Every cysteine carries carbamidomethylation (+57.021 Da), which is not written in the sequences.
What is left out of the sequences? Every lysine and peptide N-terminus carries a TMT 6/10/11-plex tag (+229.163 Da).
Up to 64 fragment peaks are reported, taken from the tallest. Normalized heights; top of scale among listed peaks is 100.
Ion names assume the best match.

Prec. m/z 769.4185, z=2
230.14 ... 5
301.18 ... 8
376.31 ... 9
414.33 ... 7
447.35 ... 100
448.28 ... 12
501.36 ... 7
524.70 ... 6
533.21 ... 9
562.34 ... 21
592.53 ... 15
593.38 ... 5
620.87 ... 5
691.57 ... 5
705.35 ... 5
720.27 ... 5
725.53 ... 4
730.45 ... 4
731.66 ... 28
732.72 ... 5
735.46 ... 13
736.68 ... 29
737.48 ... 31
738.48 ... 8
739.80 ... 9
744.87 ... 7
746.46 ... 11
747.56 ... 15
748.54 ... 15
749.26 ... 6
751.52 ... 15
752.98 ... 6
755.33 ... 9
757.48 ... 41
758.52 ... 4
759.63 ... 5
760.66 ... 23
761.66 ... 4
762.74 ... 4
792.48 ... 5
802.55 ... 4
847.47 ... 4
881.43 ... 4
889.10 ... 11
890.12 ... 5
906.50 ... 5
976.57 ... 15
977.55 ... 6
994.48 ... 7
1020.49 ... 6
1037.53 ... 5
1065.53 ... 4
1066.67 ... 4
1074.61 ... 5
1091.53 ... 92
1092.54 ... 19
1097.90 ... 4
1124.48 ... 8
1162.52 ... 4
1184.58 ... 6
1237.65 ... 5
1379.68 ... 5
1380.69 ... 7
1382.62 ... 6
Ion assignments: b1+ at 301.18 | y1+ at 376.31 | b2+ at 414.33 | y2+ at 447.35 | y2+ isotope at 448.28 | b3+ at 501.36 | y3+ at 562.34 | b5+ at 746.46 | prec-H2O++ at 760.66 | y5+ at 792.48 | b6+ at 847.47 | y6+ at 906.50 | b7+ at 976.57 | b7+ isotope at 977.55 | y7-NH3+ at 1020.49 | y7+ at 1037.53 | b8-NH3+ at 1074.61 | b8+ at 1091.53 | b8+ isotope at 1092.54 | y8+ at 1124.48 | b9+ at 1162.52 | y9+ at 1237.65
Shortlist:
#1 ALSMNTEN[+0.9840]AK [confident]
Modifications: deamidation on N8
Matched intensity: 49%
Bond coverage: 9 of 9
Neutral mass: 1536.822 Da

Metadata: Sample source (organism): Homo sapiens. Enzyme: trypsin. The measurements used Orbitrap Fusion as the mass spectrometer and CID for fragmentation. Low-resolution MS/MS; allow 0.5 m/z on fragment masses.